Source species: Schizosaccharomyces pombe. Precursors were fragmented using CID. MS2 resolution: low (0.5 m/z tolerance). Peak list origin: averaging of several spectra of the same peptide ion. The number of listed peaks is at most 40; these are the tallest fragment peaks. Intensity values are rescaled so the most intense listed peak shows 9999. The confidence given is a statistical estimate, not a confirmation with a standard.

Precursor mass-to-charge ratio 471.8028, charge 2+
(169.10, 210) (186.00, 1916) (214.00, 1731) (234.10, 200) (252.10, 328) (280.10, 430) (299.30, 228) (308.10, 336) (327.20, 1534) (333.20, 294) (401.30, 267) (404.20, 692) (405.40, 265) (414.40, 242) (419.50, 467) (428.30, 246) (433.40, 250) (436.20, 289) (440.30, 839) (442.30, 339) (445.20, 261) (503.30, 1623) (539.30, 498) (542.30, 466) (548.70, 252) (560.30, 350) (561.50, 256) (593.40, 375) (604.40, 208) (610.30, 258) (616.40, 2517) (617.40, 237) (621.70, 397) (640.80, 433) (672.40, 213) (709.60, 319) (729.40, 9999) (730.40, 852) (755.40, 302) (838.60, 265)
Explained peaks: a2 = 186.00, b2 = 214.00, y2 = 234.10, y5++ = 252.10, a3 = 299.30, b3 = 327.20, y3 = 333.20, y4 = 404.20, y4 isotope = 405.40, b4 = 440.30, y5 = 503.30, b5 = 539.30, b6-NH3 = 593.40, b6 = 610.30, y6 = 616.40, y6 isotope = 617.40, y7 = 729.40, y7 isotope = 730.40
Best candidate: NVLLVAVSK (confidence 99%)
Modified residues: none; Elemental formula: C43H79N11O12; Intensity explained: 78%; Source protein: Pyridoxal phosphate homeostasis protein (SPAC644.09, Q9P6Q1); Location: 23-31; Order taken from the database: N1-V2, S8-K9